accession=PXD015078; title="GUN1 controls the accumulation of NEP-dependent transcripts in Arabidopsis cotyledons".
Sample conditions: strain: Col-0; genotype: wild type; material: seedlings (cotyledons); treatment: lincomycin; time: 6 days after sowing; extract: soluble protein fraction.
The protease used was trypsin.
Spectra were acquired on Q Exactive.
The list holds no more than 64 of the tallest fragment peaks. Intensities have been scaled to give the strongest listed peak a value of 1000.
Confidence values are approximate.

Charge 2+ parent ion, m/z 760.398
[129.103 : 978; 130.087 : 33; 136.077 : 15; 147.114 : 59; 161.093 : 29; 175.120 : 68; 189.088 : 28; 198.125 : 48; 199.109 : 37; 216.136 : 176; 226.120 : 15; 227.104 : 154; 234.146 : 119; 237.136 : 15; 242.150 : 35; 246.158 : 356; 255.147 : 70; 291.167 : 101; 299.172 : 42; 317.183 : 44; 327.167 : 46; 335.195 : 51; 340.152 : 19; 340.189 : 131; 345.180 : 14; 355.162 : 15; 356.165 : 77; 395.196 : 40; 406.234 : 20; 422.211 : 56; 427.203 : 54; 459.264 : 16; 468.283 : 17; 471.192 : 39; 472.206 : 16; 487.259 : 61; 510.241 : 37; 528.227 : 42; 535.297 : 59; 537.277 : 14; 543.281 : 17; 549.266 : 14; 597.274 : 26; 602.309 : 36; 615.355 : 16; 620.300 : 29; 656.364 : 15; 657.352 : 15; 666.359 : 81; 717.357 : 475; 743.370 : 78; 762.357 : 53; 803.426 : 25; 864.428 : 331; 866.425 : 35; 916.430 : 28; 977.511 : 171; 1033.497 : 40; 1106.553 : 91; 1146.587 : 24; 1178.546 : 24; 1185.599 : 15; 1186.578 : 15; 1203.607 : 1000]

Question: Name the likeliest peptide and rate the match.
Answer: TSKPEIFPASTDAR [0.99]

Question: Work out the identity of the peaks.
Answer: y1 (175.12), y2 (246.16), y5 (549.27), y6 (620.30), y7 (717.36), y8 (864.43), y9 (977.51), y10 (1106.55), y11 (1203.61), y11++ (602.31), y12++ (666.36), b2 (189.09), b3 (317.18), b5 (543.28), b6 (656.36), b7 (803.43), y11-H2O (1185.60), y11-NH3 (1186.58), y12-H2O++ (657.35), b3-H2O (299.17), a2 (161.09), int(SK-H2O) (198.13), int(PE-CO) (199.11), int(SK) (216.14), int(PE) (227.10), int(PEI) (340.19), int(KPEI) (468.28), int(PASTD) (472.21), int(PEIF) (487.26)

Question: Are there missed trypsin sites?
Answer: None present.